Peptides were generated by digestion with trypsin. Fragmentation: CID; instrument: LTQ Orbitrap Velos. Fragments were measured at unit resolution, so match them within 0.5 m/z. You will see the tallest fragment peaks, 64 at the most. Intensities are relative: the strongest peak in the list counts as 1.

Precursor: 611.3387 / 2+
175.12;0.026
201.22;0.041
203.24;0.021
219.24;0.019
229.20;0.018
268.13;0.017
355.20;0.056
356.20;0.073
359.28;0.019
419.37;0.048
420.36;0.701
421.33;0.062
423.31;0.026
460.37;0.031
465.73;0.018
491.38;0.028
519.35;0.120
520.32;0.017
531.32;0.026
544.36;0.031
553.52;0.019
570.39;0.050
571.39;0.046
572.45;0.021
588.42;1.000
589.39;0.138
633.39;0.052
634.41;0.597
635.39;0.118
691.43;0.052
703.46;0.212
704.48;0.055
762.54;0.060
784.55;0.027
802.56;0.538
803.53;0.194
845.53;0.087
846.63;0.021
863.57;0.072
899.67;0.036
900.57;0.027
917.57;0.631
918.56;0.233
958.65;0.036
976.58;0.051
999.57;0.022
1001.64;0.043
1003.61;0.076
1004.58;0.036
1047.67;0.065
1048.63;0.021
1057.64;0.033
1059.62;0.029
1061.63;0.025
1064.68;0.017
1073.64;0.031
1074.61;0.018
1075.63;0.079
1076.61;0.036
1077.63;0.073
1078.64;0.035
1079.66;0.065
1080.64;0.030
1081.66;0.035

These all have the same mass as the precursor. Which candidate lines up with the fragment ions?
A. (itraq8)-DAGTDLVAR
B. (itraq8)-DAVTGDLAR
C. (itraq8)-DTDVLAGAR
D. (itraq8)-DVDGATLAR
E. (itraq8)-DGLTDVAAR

D, (itraq8)-DVDGATLAR.

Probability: 99%
Peak annotations:
y1	175.12
y3	359.28
y4	460.37
y5	531.32
y6	588.42
y7	703.46
y8	802.56
b1	420.36
b2	519.35
b3	634.41
b4	691.43
b5	762.54
b6	863.57
b7	976.58
b8	1047.67
y2-NH3	229.20
y6-H2O	570.39
y8-H2O	784.55
b6-H2O	845.53
b7-H2O	958.65
a2	491.38
b1 M+1	421.33
b2 M+1	520.32
y6 M+1	589.39
b3 M+1	635.39
y7 M+1	704.48
y8 M+1	803.53
b6-H2O M+1	846.63
b8 M+1	1048.63